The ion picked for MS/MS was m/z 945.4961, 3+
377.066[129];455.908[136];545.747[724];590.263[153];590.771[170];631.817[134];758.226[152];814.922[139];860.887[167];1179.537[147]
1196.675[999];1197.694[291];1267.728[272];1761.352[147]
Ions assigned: y11 (1196.675) | y12 +A (1267.728) | b10 (1179.537)
Rank 1: QM[Oxidation]VDQFLTEALFQAPVDELAIQLAK
Match confidence: 0.60
Alternative assignments: none
Neutral mass: 2833.466 Da

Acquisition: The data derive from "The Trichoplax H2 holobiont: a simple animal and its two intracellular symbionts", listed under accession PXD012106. Derived from Trichoplax sp. H2. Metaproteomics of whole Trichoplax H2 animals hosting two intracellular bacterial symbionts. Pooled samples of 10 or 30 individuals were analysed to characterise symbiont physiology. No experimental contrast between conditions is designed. Experimental condition: material: whole animals. For digestion, trypsin was used. Fragmentation by HCD; spectra measured on Q Exactive.